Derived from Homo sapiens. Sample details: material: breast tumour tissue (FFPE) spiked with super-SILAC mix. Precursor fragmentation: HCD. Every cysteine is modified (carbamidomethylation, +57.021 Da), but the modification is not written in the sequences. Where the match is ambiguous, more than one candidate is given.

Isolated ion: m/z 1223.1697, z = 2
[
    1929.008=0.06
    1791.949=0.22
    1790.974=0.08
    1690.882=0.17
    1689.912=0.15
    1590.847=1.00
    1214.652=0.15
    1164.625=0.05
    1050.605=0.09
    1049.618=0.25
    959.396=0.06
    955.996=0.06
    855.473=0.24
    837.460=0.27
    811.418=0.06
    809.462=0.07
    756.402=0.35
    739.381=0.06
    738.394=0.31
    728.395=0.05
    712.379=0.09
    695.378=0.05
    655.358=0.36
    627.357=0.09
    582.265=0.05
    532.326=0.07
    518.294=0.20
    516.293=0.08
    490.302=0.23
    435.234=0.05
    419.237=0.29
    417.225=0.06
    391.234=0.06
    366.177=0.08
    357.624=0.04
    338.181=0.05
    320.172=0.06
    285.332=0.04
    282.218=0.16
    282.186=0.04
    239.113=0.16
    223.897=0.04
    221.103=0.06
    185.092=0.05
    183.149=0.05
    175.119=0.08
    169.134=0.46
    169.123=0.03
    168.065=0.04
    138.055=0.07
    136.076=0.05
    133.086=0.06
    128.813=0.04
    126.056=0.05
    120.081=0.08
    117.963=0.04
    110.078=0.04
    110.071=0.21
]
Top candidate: (pyro)-QPIPVHTVPLSEDQLLYLPFR (secure)
PTMs: cyclisation to pyroglutamate on the N-terminus; Elemental formula: C116H177N27O31; Calculated mass: 2444.3104 Da; Precursor mass error: +5.9 ppm; Explained intensity: 68%; Cleavages seen: 10 of 20; From protein: Prostatic acid phosphatase (ACP3, P15309); Residues: 139-159; Organism: Homo sapiens; Measured neutral mass: 2444.325 Da
Annotated peaks: H immonium at 110.07; F immonium at 120.08; Y immonium at 136.08; y1 at 175.12; int. HT-H2O at 221.10; int. HT at 239.11; int. VHT-H2O at 320.17; int. VHT at 338.18; a4 at 391.23; b4 at 419.24; int. PVHT at 435.23; a5 at 490.30; b5 at 518.29; y4 at 532.33; a6 at 627.36; b6 at 655.36; y5 at 695.38; b7-H2O at 738.39; b7-NH3 at 739.38; b7 at 756.40; b8-H2O at 837.46; b8 at 855.47; y16-NH3++ at 956.00; y8 at 1049.62; y9 at 1164.63; precursor-NH3++ at 1214.65; y13 at 1590.85; y14 at 1689.91; y15 at 1790.97